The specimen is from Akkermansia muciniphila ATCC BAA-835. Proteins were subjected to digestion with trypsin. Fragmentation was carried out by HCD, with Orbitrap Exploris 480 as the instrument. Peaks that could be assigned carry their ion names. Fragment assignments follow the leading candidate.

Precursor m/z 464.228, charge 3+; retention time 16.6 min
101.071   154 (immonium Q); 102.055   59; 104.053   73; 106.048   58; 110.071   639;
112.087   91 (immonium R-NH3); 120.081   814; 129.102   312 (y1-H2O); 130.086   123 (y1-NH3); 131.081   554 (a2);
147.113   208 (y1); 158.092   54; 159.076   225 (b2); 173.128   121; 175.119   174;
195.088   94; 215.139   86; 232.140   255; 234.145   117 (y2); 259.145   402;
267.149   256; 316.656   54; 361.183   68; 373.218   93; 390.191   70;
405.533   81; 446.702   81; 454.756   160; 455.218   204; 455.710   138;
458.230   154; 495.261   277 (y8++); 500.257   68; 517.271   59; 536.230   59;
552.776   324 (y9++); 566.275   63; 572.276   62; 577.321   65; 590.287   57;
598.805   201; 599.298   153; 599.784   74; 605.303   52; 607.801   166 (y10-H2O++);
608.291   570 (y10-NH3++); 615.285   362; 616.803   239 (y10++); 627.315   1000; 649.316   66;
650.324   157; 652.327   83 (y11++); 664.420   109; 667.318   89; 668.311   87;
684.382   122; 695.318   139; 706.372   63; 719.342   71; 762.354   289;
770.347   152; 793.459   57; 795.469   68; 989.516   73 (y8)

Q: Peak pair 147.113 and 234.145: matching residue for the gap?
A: With a residue mass of 87.032, serine (S) matches the gap of 87.032.

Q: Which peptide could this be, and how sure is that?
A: SAQDGLDRWQSK
Estimated confidence: 99%